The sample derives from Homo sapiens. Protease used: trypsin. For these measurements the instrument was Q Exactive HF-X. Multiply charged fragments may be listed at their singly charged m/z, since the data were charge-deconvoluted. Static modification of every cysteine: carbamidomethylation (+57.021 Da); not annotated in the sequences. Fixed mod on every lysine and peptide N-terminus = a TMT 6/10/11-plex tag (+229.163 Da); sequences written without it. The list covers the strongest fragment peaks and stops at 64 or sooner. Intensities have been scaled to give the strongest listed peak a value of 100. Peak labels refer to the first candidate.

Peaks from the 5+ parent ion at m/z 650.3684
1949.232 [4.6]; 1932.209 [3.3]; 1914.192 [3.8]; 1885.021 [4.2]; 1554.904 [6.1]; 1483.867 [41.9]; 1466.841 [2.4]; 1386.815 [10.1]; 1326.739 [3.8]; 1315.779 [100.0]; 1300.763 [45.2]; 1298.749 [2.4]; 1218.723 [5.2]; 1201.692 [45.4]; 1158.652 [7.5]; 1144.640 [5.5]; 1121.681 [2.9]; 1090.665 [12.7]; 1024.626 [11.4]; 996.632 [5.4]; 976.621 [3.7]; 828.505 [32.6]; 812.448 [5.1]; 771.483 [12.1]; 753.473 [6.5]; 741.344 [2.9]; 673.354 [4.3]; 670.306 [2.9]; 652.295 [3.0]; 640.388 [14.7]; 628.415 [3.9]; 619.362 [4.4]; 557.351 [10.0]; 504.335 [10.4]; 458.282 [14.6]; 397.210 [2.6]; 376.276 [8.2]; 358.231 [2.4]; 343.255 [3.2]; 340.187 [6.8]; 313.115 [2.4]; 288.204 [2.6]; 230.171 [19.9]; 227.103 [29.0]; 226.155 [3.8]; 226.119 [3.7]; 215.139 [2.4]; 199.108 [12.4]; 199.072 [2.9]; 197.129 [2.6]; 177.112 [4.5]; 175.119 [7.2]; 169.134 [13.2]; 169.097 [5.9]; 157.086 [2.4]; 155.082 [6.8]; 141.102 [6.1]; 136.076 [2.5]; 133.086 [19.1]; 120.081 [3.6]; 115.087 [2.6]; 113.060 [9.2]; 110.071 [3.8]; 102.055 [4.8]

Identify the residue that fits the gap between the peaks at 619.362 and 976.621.
Gap 357.259: lysine (K) with a TMT 6/10/11-plex tag, residue mass 357.258.

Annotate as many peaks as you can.
376.276 → y1 +K
504.335 → y2 +Q
619.362 → y3 +D
976.621 → y4 +K
1090.665 → y5 +N
1218.723 → y6 +Q
1315.779 → y7 +P
1386.815 → y8 +A
1483.867 → y9 +P
1554.904 → y10 +A
1885.021 → y14
343.255 → b1 +L
458.282 → b2 +D
557.351 → b3 +V
771.483 → b5 +TL
828.505 → b6 +G
1024.626 → b8 +PV
1121.681 → b9 +P
1201.692 → y6-NH3
1298.749 → y7-NH3
1466.841 → y9-NH3
640.388 → b4-H2O
753.473 → b5-H2O
996.632 → a8
141.102 → int AP-CO
155.082 → int GP
169.097 → int AP
169.134 → int PV-CO
197.129 → int PV
199.108 → int PE-CO
215.139 → int TL
226.119 → int PQ
227.103 → int PE
340.187 → int PEI
397.210 → int PEIG
812.448 → int PQNKD
102.055 → imm E
230.171 → tag ion

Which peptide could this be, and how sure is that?
1. LDVTLGPVPEIGGSEAPAPQNKDQK (99%)